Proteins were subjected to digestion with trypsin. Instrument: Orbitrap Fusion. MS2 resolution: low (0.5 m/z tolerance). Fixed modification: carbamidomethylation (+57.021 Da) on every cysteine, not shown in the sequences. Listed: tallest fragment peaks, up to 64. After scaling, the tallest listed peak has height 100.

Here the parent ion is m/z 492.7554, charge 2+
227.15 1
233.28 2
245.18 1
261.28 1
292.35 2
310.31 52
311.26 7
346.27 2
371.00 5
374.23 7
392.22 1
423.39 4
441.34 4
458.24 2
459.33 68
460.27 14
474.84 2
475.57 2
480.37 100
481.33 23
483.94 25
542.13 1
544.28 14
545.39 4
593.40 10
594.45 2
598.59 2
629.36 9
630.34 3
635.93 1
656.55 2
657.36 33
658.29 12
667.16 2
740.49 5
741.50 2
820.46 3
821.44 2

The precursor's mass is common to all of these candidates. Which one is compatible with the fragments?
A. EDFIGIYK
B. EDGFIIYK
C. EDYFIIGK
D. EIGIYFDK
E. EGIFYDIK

A, peptide EDFIGIYK.

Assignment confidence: firm
Peak annotations:
| m/z | ion |
|---|---|
| 227.15 | b2-H2O+ |
| 245.18 | b2+ |
| 292.35 | y2-H2O+ |
| 310.31 | y2+ |
| 371.00 | y6++ |
| 374.23 | b3-H2O+ |
| 392.22 | b3+ |
| 423.39 | y3+ |
| 480.37 | y4+ |
| 481.33 | y4+ isotope |
| 483.94 | precursor-H2O++ |
| 544.28 | b5-H2O+ |
| 545.39 | b5-H2O+ isotope |
| 593.40 | y5+ |
| 594.45 | y5+ isotope |
| 657.36 | b6-H2O+ |
| 658.29 | b6-H2O+ isotope |
| 740.49 | y6+ |
| 741.50 | y6+ isotope |
| 820.46 | b7-H2O+ |
| 821.44 | b7-H2O+ isotope |